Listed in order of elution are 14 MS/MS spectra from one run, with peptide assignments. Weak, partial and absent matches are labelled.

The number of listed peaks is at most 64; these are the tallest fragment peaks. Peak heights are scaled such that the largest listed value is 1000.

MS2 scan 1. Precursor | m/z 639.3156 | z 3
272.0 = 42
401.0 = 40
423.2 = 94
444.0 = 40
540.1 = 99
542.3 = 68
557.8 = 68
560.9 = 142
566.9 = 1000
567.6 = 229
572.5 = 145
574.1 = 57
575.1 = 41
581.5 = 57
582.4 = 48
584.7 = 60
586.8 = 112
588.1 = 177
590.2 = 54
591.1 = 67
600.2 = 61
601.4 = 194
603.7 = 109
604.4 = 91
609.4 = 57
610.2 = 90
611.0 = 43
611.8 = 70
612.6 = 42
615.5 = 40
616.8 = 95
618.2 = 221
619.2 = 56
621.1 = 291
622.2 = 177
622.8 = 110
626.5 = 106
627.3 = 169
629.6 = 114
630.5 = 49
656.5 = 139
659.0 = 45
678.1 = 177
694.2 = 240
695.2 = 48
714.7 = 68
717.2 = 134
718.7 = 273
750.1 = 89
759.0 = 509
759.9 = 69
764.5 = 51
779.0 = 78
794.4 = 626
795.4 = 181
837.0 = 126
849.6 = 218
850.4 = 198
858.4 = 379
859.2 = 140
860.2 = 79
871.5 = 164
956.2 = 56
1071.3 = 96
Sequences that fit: {"MAAAAAAAAATEQQGSNGPVK with an M+1 precursor": "low"}
Matched peaks: y6 = 601.4, b14++ = 629.6

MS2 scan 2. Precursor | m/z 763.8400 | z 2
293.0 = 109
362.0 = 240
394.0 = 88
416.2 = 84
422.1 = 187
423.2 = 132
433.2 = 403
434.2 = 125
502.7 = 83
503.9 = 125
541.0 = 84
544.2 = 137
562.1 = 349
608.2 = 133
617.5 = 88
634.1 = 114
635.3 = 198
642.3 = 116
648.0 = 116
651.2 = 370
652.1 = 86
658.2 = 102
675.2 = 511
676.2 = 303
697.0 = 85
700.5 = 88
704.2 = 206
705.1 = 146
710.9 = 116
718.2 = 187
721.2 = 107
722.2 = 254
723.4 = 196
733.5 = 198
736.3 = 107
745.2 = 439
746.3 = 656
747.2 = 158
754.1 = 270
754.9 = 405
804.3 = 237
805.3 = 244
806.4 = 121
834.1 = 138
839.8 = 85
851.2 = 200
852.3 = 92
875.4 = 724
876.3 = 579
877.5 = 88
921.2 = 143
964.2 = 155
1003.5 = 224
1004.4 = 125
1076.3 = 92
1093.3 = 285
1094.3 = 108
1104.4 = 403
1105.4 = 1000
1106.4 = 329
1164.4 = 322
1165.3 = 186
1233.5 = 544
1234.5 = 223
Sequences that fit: {"YEETQAELEASQK with an M+1 precursor": "low", "YEETQ[Deamidated]AELEASQK": "very low"}
The extra dalton could be deamidation or an isotope peak.
Matched peaks (top candidate): b2 = 293.0, y3 = 362.0, a3 = 394.0, b3 = 422.1, y4 = 433.2, y4 13C = 434.2, y5 = 562.1, b5-NH3 = 634.1, b5 = 651.2, b5 13C = 652.1, y6-NH3 = 658.2, y6 = 675.2, b6-H2O = 704.2, b6 = 722.2, parent-H2O++ = 754.1, y7 = 804.3, b7 = 851.2, b7 13C = 852.3, y8 = 875.4, b8 = 964.2, y9 = 1003.5, y9 13C = 1004.4, b9-NH3 = 1076.3, b9 = 1093.3, b9 13C = 1094.3, y10 = 1104.4, b10 = 1164.4, b10 13C = 1165.3, y11 = 1233.5, y11 13C = 1234.5

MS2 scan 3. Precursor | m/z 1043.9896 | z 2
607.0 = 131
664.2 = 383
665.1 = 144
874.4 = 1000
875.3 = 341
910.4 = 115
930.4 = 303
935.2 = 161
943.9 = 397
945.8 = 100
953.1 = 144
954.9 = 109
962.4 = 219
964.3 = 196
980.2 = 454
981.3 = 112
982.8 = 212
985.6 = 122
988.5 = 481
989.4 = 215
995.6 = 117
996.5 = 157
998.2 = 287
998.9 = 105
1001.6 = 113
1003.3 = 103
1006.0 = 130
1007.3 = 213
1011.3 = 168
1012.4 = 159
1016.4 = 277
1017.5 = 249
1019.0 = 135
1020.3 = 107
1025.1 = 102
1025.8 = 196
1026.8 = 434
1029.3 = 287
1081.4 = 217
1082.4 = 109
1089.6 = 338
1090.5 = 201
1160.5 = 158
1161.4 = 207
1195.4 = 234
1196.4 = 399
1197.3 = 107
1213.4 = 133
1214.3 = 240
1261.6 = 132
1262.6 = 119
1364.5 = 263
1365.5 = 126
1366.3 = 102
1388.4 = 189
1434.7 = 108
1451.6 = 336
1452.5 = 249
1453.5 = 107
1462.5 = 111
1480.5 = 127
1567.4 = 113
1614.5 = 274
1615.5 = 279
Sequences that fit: {"SLSGQYSCTATNPIGSASSGAK": "very high"}
Modified residues: none | Matched intensity: 51%
Matched peaks: y8 = 664.2, y8 13C = 665.1, y10 = 874.4, y10 13C = 875.3, y20++ = 943.9, b10-H2O = 980.2, y11 = 988.5, y11 13C = 989.4, b10 = 998.2, b11-H2O = 1081.4, y12 = 1089.6, y12 13C = 1090.5, y13 = 1160.5, b12-H2O = 1195.4, b12-NH3 = 1196.4, b12-NH3 13C = 1197.3, b12 = 1213.4, y14 = 1261.6, y14 13C = 1262.6, y15 = 1364.5, y15 13C = 1365.5, y16 = 1451.6, y16 13C = 1452.5, b15-H2O = 1462.5, b15 = 1480.5

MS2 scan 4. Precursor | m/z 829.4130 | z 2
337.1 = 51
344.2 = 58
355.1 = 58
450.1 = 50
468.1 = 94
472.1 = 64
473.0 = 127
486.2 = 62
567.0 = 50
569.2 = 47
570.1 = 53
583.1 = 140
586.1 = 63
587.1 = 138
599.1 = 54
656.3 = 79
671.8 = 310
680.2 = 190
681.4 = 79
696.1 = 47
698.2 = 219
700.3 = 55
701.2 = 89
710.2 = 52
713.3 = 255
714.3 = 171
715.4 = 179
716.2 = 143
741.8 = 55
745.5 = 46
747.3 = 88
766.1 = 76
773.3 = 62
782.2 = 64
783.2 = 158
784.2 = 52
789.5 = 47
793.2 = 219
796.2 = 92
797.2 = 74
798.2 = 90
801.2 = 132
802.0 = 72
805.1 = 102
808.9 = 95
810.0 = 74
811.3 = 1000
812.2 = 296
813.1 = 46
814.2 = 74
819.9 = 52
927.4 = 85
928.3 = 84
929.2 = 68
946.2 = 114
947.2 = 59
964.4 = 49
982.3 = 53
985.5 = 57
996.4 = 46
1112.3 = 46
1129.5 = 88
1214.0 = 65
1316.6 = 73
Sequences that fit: {"TPC[Carbamidomethyl]EEILVKHMGSR with an M+1 precursor": "high"}
Modified residues: carbamidomethylation on C3 | Matched intensity: 13%
Matched peaks: y4 = 450.1, y5-H2O = 569.2, y5-NH3 = 570.1, y5 = 587.1, b5-H2O = 599.1, y6-NH3 or b12++ = 698.2, y6 = 715.4, parent-H2O++ = 819.9, y8 = 927.4

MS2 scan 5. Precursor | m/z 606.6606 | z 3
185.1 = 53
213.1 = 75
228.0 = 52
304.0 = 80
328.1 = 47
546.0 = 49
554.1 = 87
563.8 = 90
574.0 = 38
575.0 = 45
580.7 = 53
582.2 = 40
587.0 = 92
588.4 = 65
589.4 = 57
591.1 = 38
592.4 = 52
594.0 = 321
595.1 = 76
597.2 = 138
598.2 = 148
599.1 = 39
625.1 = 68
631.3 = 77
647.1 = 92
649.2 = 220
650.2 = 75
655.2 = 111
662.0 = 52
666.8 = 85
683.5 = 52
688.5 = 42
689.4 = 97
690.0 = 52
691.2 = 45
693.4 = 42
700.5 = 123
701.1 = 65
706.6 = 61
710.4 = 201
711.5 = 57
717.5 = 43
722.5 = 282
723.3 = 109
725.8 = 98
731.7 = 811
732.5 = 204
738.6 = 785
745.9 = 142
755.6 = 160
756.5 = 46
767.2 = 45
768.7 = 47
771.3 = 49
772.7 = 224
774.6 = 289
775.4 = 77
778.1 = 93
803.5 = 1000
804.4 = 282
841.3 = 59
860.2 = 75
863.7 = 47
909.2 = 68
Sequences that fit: {"VLN[Deamidated]ASAIPEGQFIDSKK": "very high"}
Modified residues: deamidation on N3 | Matched intensity: 23%
Matched peaks: b2 = 213.1, b3 = 328.1, y10++ = 575.0, y12++ = 666.8, y13++ = 710.4, y14++ = 745.9, b15++ = 772.7, y15++ = 803.5, y16++ = 860.2

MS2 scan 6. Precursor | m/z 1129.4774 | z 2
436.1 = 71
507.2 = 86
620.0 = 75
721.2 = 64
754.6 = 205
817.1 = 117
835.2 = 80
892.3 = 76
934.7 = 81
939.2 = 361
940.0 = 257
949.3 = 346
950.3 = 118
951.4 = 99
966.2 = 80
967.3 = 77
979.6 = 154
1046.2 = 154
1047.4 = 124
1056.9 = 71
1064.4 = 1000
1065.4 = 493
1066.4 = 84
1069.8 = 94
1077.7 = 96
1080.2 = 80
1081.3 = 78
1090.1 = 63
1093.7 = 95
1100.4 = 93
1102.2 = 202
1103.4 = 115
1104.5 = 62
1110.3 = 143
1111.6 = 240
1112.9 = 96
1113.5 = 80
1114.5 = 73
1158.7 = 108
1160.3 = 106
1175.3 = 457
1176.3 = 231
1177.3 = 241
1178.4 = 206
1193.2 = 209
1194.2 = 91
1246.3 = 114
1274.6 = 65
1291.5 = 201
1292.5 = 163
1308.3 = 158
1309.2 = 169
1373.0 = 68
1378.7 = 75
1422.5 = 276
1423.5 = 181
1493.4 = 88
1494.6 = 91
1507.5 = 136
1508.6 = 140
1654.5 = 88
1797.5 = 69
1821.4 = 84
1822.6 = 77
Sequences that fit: {"EGIC[Carbamidomethyl]GSC[Carbamidomethyl]AMNIN[Deamidated]GGNTLAC[Carbamidomethyl]TR with an M+1 precursor": "moderate", "EGIC[Carbamidomethyl]GSC[Carbamidomethyl]AMNIN[Deamidated]GGN[Deamidated]TLAC[Carbamidomethyl]TR": "very low"}
The extra dalton could be deamidation or an isotope peak.
Matched peaks (top candidate): y3 = 436.1, y4 = 507.2, y5 = 620.0, y6 = 721.2, b8-H2O = 817.1, y8 = 892.3, y9 = 949.3, y9 13C = 950.3, b9 = 966.2, y18++ = 979.6, y10 = 1064.4, y10 13C = 1065.4, b10 = 1080.2, b11-H2O = 1175.3, y11 = 1177.3, y11 13C = 1178.4, b11 = 1193.2, b11 13C = 1194.2, y12-NH3 = 1274.6, y12 = 1291.5, y12 13C = 1292.5, b12 = 1308.3, y13 or b14 = 1422.5, y14 = 1493.4, y14 13C = 1494.6, y17 = 1797.5, b18 = 1821.4

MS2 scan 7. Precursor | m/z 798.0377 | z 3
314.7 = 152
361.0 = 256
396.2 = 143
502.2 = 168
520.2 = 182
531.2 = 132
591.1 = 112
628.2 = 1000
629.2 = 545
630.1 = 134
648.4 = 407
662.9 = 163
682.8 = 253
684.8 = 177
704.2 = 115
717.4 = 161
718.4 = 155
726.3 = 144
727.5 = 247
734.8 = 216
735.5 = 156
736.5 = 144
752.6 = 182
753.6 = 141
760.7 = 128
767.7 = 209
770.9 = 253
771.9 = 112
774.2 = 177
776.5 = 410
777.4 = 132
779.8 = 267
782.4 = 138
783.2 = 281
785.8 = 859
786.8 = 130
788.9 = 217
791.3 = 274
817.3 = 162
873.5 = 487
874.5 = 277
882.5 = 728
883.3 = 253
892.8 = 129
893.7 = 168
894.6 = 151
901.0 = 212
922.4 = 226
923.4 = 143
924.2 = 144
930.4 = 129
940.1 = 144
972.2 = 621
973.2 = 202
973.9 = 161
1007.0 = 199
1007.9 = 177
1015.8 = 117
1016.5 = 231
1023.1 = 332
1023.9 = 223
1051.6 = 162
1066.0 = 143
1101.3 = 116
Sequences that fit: {"KDLYANN[Deamidated]VM[Oxidation]SGGTTMYPGIADR with an M+1 precursor": "low", "KDLYAN[Deamidated]NVM[Oxidation]SGGTTMYPGIADR with an M+1 precursor": "low"}
Matched peaks (top candidate): y3 = 361.0, b4-H2O = 502.2, b4 = 520.2, y5 = 531.2, b5 or y11++ = 591.1, y6 = 628.2, y6 13C = 629.2, b13++ = 684.8, b14++ = 735.5, y7 = 791.3, b16-H2O++ = 873.5, b16++ = 882.5, y17++ = 901.0, y8 = 922.4, y8 13C = 923.4, b19++ = 1015.8, y9 = 1023.1, b20++ = 1051.6

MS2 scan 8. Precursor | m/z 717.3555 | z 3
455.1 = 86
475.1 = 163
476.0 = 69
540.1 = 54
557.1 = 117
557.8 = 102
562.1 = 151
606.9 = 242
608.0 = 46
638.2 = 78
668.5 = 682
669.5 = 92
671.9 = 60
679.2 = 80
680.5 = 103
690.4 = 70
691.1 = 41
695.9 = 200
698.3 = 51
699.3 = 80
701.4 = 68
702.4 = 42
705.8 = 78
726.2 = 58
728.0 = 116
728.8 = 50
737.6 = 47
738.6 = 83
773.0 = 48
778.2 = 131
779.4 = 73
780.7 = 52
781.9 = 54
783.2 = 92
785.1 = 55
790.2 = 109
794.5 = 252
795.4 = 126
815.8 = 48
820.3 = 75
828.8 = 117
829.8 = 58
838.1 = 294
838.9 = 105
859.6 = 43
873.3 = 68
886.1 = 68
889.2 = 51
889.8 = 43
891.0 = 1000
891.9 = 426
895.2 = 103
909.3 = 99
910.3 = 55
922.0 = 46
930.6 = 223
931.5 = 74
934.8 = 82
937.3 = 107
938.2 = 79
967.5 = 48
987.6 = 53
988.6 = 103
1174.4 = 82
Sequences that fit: {"RGTGGVDTAAVGAVFDISNADR with an M+1 precursor": "moderate"}
Matched peaks: y4 = 475.1, y4 13C = 476.0, b13++ = 557.1, y5 = 562.1, b14++ = 606.9, b15++ = 680.5, b8-H2O = 726.2, y7 = 790.2, b17++ = 794.5, b18-H2O++ = 828.8, b18++ = 838.1, b19++ = 895.2, b20++ = 930.6, y8 = 937.3, y8 13C = 938.2

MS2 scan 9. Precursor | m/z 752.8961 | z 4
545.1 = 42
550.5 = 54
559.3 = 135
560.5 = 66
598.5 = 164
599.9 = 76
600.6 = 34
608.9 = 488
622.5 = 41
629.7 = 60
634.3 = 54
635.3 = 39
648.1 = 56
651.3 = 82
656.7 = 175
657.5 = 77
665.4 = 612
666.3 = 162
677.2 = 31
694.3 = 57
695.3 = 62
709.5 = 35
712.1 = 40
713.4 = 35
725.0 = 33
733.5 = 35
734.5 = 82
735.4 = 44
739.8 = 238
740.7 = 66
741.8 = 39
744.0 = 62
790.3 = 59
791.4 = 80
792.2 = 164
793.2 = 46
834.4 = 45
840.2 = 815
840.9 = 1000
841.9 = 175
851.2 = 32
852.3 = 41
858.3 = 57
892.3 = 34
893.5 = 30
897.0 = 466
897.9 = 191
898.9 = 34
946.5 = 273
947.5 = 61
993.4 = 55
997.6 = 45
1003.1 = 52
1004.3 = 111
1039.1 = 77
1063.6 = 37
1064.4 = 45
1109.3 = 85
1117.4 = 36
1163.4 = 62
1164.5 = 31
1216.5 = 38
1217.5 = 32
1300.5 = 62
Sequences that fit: {"HIADLAGNPDLVLPVPAFNVIN[Deamidated]GGSHAGNK": "low", "HIADLAGNPDLVLPVPAFNVINGGSHAGN[Deamidated]K": "very low", "HIADLAGNPDLVLPVPAFN[Deamidated]VINGGSHAGNK": "very low"}
The fragments leave the site open.
Matched peaks (top candidate): b11++ = 559.3, y18+++ = 598.5, b12++ = 608.9, b13++ = 665.4, y22+++ = 739.8, b8 = 792.2, b8 13C = 793.2, y17++ = 840.9, y18++ = 897.0, y19++ = 946.5, y20++ = 1003.1, b10 = 1004.3, y22++ = 1109.3, b11 = 1117.4, b12 = 1216.5, b12 13C = 1217.5

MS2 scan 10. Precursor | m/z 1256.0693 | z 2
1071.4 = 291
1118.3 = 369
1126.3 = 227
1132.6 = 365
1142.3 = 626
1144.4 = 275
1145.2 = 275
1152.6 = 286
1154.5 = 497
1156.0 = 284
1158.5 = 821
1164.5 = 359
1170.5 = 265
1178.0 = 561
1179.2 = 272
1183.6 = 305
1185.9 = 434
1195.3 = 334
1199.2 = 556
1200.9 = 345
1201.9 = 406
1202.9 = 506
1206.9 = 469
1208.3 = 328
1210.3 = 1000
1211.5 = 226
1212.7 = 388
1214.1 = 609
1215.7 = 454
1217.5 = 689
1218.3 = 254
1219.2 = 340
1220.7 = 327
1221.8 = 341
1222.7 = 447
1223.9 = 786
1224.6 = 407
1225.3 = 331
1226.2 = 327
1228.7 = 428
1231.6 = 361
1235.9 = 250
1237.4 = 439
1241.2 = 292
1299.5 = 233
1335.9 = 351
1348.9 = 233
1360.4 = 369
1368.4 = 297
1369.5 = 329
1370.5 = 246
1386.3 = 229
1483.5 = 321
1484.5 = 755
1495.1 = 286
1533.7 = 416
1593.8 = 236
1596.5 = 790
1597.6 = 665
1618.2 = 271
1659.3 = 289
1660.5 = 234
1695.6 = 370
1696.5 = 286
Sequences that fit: no confident match

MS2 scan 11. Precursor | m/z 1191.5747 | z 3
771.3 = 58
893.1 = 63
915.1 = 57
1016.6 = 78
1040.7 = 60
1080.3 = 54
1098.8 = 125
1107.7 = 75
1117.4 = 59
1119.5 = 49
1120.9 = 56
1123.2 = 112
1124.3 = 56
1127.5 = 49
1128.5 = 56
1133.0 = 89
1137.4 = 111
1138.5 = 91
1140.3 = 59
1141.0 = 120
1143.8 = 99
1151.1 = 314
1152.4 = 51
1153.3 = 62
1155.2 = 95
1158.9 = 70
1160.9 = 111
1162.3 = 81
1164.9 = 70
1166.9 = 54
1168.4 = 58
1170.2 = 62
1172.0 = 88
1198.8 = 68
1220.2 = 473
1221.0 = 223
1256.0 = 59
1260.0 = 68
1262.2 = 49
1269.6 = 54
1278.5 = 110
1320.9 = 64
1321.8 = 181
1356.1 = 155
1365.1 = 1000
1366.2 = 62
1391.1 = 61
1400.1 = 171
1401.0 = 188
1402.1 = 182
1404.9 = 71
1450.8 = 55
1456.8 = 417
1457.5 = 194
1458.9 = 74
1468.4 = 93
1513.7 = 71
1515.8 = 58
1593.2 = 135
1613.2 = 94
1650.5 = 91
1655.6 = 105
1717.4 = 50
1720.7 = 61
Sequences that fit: {"SEVAC[Carbamidomethyl]LLASSDPLAQISEDKPYAELWMGTHPR with an M+1 precursor": "very low", "SEVAC[Carbamidomethyl]LLASSDPLAQ[Deamidated]ISEDKPYAELWMGTHPR": "very low"}
Matched peaks (top candidate): y20++ = 1172.0, y21++ = 1220.2, y24++ = 1365.1, y25++ = 1400.1, y26++ = 1456.8, y28++ = 1593.2, b16 = 1655.6

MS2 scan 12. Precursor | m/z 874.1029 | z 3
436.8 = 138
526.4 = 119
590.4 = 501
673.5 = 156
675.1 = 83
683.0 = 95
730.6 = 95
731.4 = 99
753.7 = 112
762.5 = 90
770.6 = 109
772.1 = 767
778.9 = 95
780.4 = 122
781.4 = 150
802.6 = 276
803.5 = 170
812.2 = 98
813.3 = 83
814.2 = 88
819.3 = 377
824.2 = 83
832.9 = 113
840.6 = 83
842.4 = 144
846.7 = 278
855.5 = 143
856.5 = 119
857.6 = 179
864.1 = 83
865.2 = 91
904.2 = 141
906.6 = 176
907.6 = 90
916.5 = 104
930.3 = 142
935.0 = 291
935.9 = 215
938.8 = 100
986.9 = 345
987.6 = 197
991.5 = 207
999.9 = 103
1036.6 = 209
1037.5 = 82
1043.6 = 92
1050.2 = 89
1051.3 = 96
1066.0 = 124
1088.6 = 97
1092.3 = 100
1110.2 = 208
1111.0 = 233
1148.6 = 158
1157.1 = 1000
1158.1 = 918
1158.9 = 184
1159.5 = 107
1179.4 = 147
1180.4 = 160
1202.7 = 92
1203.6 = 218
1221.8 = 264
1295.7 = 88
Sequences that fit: {"LTWFVNEGLVDGWDDPRFPTVR with an M+1 precursor": "high"}
Modified residues: none | Matched intensity: 14%
Matched peaks: y11++ = 673.5, y13++ = 780.4, y7-NH3 = 855.5, y16++ or b8-NH3 = 930.3, y17++ = 986.9, y8 = 987.6, y18++ = 1036.6, y19++ = 1110.2, b10 = 1159.5

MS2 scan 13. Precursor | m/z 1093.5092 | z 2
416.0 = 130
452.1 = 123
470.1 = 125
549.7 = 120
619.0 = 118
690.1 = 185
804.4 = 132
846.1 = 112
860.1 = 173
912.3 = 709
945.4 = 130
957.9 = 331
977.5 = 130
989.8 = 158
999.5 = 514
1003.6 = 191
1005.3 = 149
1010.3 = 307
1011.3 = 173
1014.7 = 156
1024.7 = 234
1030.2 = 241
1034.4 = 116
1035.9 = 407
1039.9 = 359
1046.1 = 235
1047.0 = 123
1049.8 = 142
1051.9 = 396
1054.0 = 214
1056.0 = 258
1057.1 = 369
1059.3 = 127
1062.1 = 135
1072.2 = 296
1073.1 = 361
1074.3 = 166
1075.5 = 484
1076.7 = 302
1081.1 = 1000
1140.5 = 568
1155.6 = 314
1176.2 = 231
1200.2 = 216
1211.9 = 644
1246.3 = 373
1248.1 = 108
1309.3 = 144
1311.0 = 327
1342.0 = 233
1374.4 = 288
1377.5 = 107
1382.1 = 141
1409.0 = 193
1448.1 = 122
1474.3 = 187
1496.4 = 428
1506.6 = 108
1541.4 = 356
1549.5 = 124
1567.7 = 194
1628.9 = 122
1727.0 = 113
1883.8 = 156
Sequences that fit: {"N[Deamidated]DLQLQVQAEADGLADAEER": "very low", "NDLQ[Deamidated]LQVQAEADGLADAEER": "very low", "NDLQLQ[Deamidated]VQAEADGLADAEER": "very low"}
The fragments leave the site open.
Matched peaks (top candidate): y3-NH3 = 416.0, y5 = 619.0, y6 = 690.1, y8 = 860.1, a8 = 912.3, y19++ = 1035.9, y10 = 1046.1, y10 13C = 1047.0, b10 = 1140.5, y12 = 1246.3, b12-NH3 = 1309.3, y13 = 1374.4, b14 = 1496.4, b15-H2O = 1549.5, b15 = 1567.7

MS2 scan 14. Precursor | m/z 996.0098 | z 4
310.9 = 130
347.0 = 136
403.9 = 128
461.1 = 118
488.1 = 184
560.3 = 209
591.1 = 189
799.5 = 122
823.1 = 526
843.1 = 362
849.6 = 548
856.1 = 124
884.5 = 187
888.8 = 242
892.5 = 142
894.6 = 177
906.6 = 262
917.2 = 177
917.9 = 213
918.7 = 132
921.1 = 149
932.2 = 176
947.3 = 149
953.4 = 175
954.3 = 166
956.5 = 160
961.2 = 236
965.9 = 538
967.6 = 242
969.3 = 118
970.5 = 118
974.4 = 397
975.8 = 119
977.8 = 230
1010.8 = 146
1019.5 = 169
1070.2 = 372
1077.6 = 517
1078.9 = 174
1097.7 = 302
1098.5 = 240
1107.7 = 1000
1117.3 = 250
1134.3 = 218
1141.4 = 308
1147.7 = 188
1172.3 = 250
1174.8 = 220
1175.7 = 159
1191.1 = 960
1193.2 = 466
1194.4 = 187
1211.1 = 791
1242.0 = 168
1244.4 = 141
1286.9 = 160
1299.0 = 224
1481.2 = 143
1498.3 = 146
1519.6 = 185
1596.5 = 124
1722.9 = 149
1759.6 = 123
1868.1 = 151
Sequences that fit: {"VFQSNANYAENFIQSIVSTVEPALRQEATLVVGGDGR with an M+1 precursor": "moderate", "VFQSNANYAENFIQ[Deamidated]SIVSTVEPALRQEATLVVGGDGR": "very low"}
The extra dalton could be deamidation or an isotope peak.
Matched peaks (top candidate): y3 = 347.0, y4 = 403.9, y5 = 461.1, y6 = 560.3, y17++ = 884.5, y21++ = 1077.6, y22++ = 1134.3, b22-H2O++ = 1211.1, y24++ = 1242.0

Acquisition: Proteolytic enzyme: trypsin. Peptides were fragmented with CID. Fragment masses are of low resolution, good to about 0.5 m/z.